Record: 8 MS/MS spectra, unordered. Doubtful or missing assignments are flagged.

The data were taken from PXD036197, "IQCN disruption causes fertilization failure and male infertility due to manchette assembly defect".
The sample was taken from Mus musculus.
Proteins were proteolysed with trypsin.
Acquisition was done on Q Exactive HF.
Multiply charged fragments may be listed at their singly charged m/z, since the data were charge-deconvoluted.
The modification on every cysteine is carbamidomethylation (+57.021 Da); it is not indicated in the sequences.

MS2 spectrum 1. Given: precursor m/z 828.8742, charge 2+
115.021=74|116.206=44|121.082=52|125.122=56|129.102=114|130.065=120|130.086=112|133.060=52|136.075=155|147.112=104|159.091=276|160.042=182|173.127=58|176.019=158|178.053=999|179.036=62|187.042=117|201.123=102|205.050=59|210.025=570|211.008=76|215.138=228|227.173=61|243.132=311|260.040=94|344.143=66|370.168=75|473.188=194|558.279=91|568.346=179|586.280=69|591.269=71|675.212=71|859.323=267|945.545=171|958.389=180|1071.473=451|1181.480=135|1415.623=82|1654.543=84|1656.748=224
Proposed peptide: LEDDILVMDDQNSK and a sodium ion in place of a proton (+21.982 Da), position not fixed by the fragments, probability 90%
Source protein: Myosin-11 (Myh11, O08638) | Residues: 983-996
Fragment assignments:
115.021=74 "?"|116.206=44 "?"|121.082=52 "?"|125.122=56 "?"|129.102=114 "y1-H2O"|130.065=120 "?"|130.086=112 "y1-NH3"|133.060=52 "?"|136.075=155 "?"|147.112=104 "y1"|159.091=276 "?"|160.042=182 "?"|173.127=58 "?"|176.019=158 "?"|178.053=999 "?"|179.036=62 "?"|187.042=117 "?"|201.123=102 "?"|205.050=59 "?"|210.025=570 "?"|211.008=76 "?"|215.138=228 "a2"|227.173=61 "?"|243.132=311 "b2"|260.040=94 "?"|344.143=66 "internal DDI"|370.168=75 "?"|473.188=194 "b4"|558.279=91 "a5"|568.346=179 "?"|586.280=69 "b5"|591.269=71 "y5"|675.212=71 "?"|859.323=267 "y7"|945.545=171 "?"|958.389=180 "y8"|1071.473=451 "y9"|1181.480=135 "b10"|1415.623=82 "?"|1654.543=84 "?"|1656.748=224 "?"

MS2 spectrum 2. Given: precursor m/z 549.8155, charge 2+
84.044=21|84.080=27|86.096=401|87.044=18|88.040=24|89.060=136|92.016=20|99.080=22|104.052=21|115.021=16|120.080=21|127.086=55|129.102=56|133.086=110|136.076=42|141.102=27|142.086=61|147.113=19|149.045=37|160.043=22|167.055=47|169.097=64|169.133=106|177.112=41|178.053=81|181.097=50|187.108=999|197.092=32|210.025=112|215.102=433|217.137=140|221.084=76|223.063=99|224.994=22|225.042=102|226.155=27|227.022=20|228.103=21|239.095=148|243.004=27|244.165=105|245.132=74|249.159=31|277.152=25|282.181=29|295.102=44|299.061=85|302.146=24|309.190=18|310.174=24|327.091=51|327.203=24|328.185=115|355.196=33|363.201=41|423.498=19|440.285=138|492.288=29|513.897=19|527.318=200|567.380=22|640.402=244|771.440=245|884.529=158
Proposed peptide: DVLMISLT(-18.01)PK, probability 90%
Calculated mass: 1097.6155 Da | Intensity explained: 64% | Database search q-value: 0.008
Fragment assignments:
84.044=21 "?"|84.080=27 "imm K-NH3"|86.096=401 "imm L/I"|87.044=18 "?"|88.040=24 "a1"|89.060=136 "?"|92.016=20 "?"|99.080=22 "?"|104.052=21 "imm M"|115.021=16 "?"|120.080=21 "?"|127.086=55 "?"|129.102=56 "y1-H2O"|133.086=110 "?"|136.076=42 "?"|141.102=27 "?"|142.086=61 "?"|147.113=19 "y1"|149.045=37 "?"|160.043=22 "?"|167.055=47 "?"|169.097=64 "?"|169.133=106 "?"|177.112=41 "?"|178.053=81 "?"|181.097=50 "internal T(-18.01)P"|187.108=999 "a2"|197.092=32 "b2-H2O"|210.025=112 "?"|215.102=433 "b2"|217.137=140 "internal LM-CO"|221.084=76 "?"|223.063=99 "?"|224.994=22 "?"|225.042=102 "?"|226.155=27 "y2-H2O"|227.022=20 "?"|228.103=21 "?"|239.095=148 "?"|243.004=27 "?"|244.165=105 "y2"|245.132=74 "internal LM"|249.159=31 "?"|277.152=25 "?"|282.181=29 "?"|295.102=44 "?"|299.061=85 "?"|302.146=24 "?"|309.190=18 "y3-H2O"|310.174=24 "b3-H2O"|327.091=51 "?"|327.203=24 "y3"|328.185=115 "b3"|355.196=33 "?"|363.201=41 "?"|423.498=19 "?"|440.285=138 "y4"|492.288=29 "?"|513.897=19 "?"|527.318=200 "y5"|567.380=22 "?"|640.402=244 "y6"|771.440=245 "y7"|884.529=158 "y8"

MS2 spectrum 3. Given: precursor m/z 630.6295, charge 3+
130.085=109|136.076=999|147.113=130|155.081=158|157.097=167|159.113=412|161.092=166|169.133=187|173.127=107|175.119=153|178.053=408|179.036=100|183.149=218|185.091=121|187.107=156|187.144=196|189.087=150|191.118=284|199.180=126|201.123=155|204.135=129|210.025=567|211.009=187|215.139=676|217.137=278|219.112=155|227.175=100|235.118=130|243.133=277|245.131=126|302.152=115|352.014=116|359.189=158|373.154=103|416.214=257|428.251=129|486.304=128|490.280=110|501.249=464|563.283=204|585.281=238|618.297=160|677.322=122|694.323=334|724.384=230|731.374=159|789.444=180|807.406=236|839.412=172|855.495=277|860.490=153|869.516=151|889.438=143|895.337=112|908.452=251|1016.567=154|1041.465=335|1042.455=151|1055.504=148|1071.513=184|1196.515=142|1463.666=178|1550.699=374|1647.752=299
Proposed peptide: not identified

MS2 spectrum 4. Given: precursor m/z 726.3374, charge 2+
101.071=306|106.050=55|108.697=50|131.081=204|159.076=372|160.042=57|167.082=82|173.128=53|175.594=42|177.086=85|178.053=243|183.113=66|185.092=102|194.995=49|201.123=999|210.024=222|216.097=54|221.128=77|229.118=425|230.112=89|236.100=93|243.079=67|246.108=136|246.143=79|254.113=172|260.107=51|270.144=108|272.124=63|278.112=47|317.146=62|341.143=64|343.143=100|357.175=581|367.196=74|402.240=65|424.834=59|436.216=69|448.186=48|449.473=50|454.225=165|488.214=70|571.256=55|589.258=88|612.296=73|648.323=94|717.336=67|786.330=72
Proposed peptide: DIQMTQSPSSLSAS, probability 99%
Calculated mass: 1450.6610 Da | Intensity explained: 64% | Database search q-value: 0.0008 | Peptide ends: one end was not made by the enzyme
Fragment assignments:
101.071=306 "imm Q"|106.050=55 "y1"|108.697=50 "?"|131.081=204 "?"|159.076=372 "y2-H2O"|160.042=57 "?"|167.082=82 "internal SP-H2O"|173.128=53 "?"|175.594=42 "?"|177.086=85 "y2"|178.053=243 "?"|183.113=66 "?"|185.092=102 "internal SP"|194.995=49 "?"|201.123=999 "a2"|210.024=222 "?"|216.097=54 "internal QS"|221.128=77 "?"|229.118=425 "b2"|230.112=89 "internal TQ"|236.100=93 "?"|243.079=67 "?"|246.108=136 "y3-H2O"|246.143=79 "?"|254.113=172 "internal SPS-H2O"|260.107=51 "internal QM"|270.144=108 "?"|272.124=63 "internal SPS"|278.112=47 "?"|317.146=62 "internal TQS"|341.143=64 "?"|343.143=100 "?"|357.175=581 "b3"|367.196=74 "?"|402.240=65 "?"|424.834=59 "?"|436.216=69 "?"|448.186=48 "internal MTQS"|449.473=50 "?"|454.225=165 "?"|488.214=70 "b4"|571.256=55 "b5-H2O"|589.258=88 "b5"|612.296=73 "?"|648.323=94 "y7"|717.336=67 "?"|786.330=72 "b7-H2O"

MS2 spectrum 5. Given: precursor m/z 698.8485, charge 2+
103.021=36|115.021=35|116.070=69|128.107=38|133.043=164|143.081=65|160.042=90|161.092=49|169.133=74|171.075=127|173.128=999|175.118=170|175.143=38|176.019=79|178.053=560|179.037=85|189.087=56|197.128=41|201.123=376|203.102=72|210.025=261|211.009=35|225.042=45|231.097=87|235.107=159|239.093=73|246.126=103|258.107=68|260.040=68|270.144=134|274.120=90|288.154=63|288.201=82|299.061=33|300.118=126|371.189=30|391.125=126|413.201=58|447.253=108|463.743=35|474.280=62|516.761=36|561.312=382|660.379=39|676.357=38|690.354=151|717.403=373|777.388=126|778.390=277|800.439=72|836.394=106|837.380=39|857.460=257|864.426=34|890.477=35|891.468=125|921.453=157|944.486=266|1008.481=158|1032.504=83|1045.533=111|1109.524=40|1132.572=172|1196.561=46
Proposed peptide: SLSTSGM(+15.99)GVSWIR, probability 99%
Calculated mass: 1395.6816 Da | Intensity explained: 49% | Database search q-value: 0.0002 | Source protein: Immunoglobulin heavy variable V8-12 (Ighv8-12, A0A0G2JDE1) | Residues: 47-59 | Peptide ends: one end was not made by the enzyme
Fragment assignments:
103.021=36 "?"|115.021=35 "?"|116.070=69 "?"|128.107=38 "?"|133.043=164 "?"|143.081=65 "?"|160.042=90 "?"|161.092=49 "?"|169.133=74 "?"|171.075=127 "?"|173.128=999 "a2"|175.118=170 "y1"|175.143=38 "?"|176.019=79 "?"|178.053=560 "?"|179.037=85 "?"|189.087=56 "?"|197.128=41 "?"|201.123=376 "b2"|203.102=72 "?"|210.025=261 "?"|211.009=35 "?"|225.042=45 "?"|231.097=87 "?"|235.107=159 "?"|239.093=73 "?"|246.126=103 "?"|258.107=68 "?"|260.040=68 "?"|270.144=134 "b3-H2O"|274.120=90 "?"|288.154=63 "b3"|288.201=82 "y2"|299.061=33 "?"|300.118=126 "?"|371.189=30 "b4-H2O"|391.125=126 "?"|413.201=58 "?"|447.253=108 "?"|463.743=35 "?"|474.280=62 "y3"|516.761=36 "?"|561.312=382 "y4"|660.379=39 "y5"|676.357=38 "?"|690.354=151 "?"|717.403=373 "y6"|777.388=126 "?"|778.390=277 "?"|800.439=72 "y7-CH4SO"|836.394=106 "?"|837.380=39 "?"|857.460=257 "y8-CH4SO"|864.426=34 "y7"|890.477=35 "?"|891.468=125 "?"|921.453=157 "y8"|944.486=266 "y9-CH4SO"|1008.481=158 "y9"|1032.504=83 "?"|1045.533=111 "y10-CH4SO"|1109.524=40 "y10"|1132.572=172 "y11-CH4SO"|1196.561=46 "y11"

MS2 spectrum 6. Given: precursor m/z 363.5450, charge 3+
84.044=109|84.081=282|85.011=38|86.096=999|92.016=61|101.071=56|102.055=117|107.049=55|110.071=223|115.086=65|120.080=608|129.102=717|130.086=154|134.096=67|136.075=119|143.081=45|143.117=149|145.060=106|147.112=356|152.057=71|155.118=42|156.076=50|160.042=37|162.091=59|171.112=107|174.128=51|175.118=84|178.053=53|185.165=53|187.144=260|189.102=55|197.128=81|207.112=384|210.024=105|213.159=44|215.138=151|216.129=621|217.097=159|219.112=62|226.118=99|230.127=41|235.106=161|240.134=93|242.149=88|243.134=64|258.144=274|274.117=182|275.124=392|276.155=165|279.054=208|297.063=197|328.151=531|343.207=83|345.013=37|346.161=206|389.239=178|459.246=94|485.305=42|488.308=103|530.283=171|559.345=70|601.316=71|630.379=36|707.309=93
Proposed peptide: HHAIAAVLEK, probability 99%
Calculated mass: 1087.6138 Da | Intensity explained: 51% | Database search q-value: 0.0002 | Source protein: Calmegin (Clgn, P52194) | Residues: 119-128
Fragment assignments:
84.044=109 "imm E-H2O"|84.081=282 "imm K-NH3"|85.011=38 "?"|86.096=999 "imm L/I"|92.016=61 "?"|101.071=56 "?"|102.055=117 "imm E"|107.049=55 "?"|110.071=223 "imm H"|115.086=65 "?"|120.080=608 "?"|129.102=717 "y1-H2O"|130.086=154 "y1-NH3"|134.096=67 "?"|136.075=119 "?"|143.081=45 "?"|143.117=149 "?"|145.060=106 "?"|147.112=356 "y1"|152.057=71 "?"|155.118=42 "?"|156.076=50 "?"|160.042=37 "?"|162.091=59 "?"|171.112=107 "?"|174.128=51 "?"|175.118=84 "?"|178.053=53 "?"|185.165=53 "?"|187.144=260 "?"|189.102=55 "?"|197.128=81 "?"|207.112=384 "?"|210.024=105 "?"|213.159=44 "?"|215.138=151 "?"|216.129=621 "?"|217.097=159 "?"|219.112=62 "?"|226.118=99 "?"|230.127=41 "b4++"|235.106=161 "?"|240.134=93 "?"|242.149=88 "internal AAV"|243.134=64 "?"|258.144=274 "y2-H2O"|274.117=182 "?"|275.124=392 "b2"|276.155=165 "y2"|279.054=208 "?"|297.063=197 "?"|328.151=531 "b3-H2O"|343.207=83 "?"|345.013=37 "?"|346.161=206 "b3"|389.239=178 "y3"|459.246=94 "b4"|485.305=42 "?"|488.308=103 "y4"|530.283=171 "b5"|559.345=70 "y5"|601.316=71 "b6"|630.379=36 "y6"|707.309=93 "?"

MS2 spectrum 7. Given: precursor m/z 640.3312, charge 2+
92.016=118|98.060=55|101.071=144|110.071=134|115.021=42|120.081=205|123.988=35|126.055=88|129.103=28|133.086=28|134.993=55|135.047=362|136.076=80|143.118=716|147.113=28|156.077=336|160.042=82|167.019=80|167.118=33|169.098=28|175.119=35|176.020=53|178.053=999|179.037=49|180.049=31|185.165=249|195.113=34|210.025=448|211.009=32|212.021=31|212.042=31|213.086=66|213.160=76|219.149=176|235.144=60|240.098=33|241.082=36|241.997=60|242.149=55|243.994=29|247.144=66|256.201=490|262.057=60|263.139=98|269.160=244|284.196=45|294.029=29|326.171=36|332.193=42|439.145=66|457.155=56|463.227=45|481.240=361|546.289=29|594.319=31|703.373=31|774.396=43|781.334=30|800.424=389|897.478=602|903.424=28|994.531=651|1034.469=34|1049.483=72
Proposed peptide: VLQEDTLPDLH, probability 98%
Calculated mass: 1278.6456 Da | Intensity explained: 19% | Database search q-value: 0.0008 | Source protein: Basigin (Bsg, P18572) | Residues: 177-187 | Peptide ends: one end was not made by the enzyme
Fragment assignments:
92.016=118 "?"|98.060=55 "?"|101.071=144 "imm Q"|110.071=134 "imm H"|115.021=42 "?"|120.081=205 "?"|123.988=35 "?"|126.055=88 "?"|129.103=28 "?"|133.086=28 "?"|134.993=55 "?"|135.047=362 "?"|136.076=80 "?"|143.118=716 "?"|147.113=28 "?"|156.077=336 "y1"|160.042=82 "?"|167.019=80 "?"|167.118=33 "?"|169.098=28 "?"|175.119=35 "?"|176.020=53 "?"|178.053=999 "?"|179.037=49 "?"|180.049=31 "?"|185.165=249 "a2"|195.113=34 "?"|210.025=448 "?"|211.009=32 "?"|212.021=31 "?"|212.042=31 "?"|213.086=66 "?"|213.160=76 "b2"|219.149=176 "?"|235.144=60 "?"|240.098=33 "?"|241.082=36 "?"|241.997=60 "?"|242.149=55 "?"|243.994=29 "?"|247.144=66 "?"|256.201=490 "?"|262.057=60 "?"|263.139=98 "?"|269.160=244 "y2"|284.196=45 "?"|294.029=29 "?"|326.171=36 "?"|332.193=42 "?"|439.145=66 "?"|457.155=56 "?"|463.227=45 "y4-H2O"|481.240=361 "y4"|546.289=29 "?"|594.319=31 "y5"|703.373=31 "?"|774.396=43 "?"|781.334=30 "?"|800.424=389 "?"|897.478=602 "?"|903.424=28 "?"|994.531=651 "?"|1034.469=34 "?"|1049.483=72 "y9-H2O"

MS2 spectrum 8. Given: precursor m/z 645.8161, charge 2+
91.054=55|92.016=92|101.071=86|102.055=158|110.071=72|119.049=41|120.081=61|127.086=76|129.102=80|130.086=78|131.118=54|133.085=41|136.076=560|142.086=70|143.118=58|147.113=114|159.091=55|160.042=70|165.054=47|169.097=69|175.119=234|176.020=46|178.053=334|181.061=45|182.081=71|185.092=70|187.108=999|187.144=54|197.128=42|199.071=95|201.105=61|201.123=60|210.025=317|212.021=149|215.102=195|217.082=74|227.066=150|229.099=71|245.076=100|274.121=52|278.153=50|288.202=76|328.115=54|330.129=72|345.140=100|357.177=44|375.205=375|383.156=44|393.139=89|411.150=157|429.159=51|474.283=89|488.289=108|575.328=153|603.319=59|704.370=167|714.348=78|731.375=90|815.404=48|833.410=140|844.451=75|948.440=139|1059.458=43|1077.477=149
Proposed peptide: EDTTLQN(+0.98)LPMK, probability 95%
Calculated mass: 1289.6173 Da | Intensity explained: 24% | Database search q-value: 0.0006 | Source protein: Acrosomal protein KIAA1210 (Kiaa1210, E9Q0C6) | Residues: 1293-1303
Fragment assignments:
91.054=55 "?"|92.016=92 "?"|101.071=86 "imm Q"|102.055=158 "a1"|110.071=72 "?"|119.049=41 "?"|120.081=61 "?"|127.086=76 "?"|129.102=80 "y1-H2O"|130.086=78 "y1-NH3"|131.118=54 "?"|133.085=41 "?"|136.076=560 "?"|142.086=70 "?"|143.118=58 "?"|147.113=114 "y1"|159.091=55 "?"|160.042=70 "?"|165.054=47 "?"|169.097=69 "?"|175.119=234 "?"|176.020=46 "?"|178.053=334 "?"|181.061=45 "?"|182.081=71 "?"|185.092=70 "?"|187.108=999 "?"|187.144=54 "?"|197.128=42 "?"|199.071=95 "?"|201.105=61 "?"|201.123=60 "?"|210.025=317 "?"|212.021=149 "?"|215.102=195 "?"|217.082=74 "a2"|227.066=150 "b2-H2O"|229.099=71 "?"|245.076=100 "b2"|274.121=52 "?"|278.153=50 "y2"|288.202=76 "?"|328.115=54 "b3-H2O"|330.129=72 "?"|345.140=100 "?"|357.177=44 "internal LQN(+0.98)"|375.205=375 "y3"|383.156=44 "?"|393.139=89 "?"|411.150=157 "?"|429.159=51 "b4-H2O"|474.283=89 "?"|488.289=108 "y4"|575.328=153 "?"|603.319=59 "y5"|704.370=167 "?"|714.348=78 "y6-NH3"|731.375=90 "y6"|815.404=48 "?"|833.410=140 "?"|844.451=75 "y7"|948.440=139 "?"|1059.458=43 "?"|1077.477=149 "?"